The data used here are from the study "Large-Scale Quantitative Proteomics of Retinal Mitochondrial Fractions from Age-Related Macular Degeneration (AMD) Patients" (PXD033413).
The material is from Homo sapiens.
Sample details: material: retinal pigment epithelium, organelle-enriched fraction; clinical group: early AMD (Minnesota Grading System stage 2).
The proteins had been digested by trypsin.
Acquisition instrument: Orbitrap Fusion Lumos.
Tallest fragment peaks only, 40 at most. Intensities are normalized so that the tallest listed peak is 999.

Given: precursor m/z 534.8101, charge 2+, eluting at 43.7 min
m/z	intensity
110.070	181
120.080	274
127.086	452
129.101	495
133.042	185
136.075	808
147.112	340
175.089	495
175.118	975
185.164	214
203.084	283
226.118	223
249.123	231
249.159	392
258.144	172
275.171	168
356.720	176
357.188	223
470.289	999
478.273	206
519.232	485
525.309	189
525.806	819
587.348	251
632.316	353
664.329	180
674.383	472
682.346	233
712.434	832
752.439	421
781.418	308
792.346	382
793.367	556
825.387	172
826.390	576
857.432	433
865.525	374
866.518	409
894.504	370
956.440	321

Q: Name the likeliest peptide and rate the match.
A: EARPEVVLR (98%)

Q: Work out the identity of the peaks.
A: 175.118 [y1]; 712.434 [y6]; 356.720 [y6^2]; 470.289 [y8^2]; 357.188 [b3]; 682.346 [b6]; 781.418 [b7]; 894.504 [b8]; 525.806 [prec-18^2]

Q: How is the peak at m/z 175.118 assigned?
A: m/z 175.118 corresponds to y1, i.e. the last residue (R), charge 1+.

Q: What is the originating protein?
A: Cadherin-3 (CDH3, P22223), residues 723 to 731.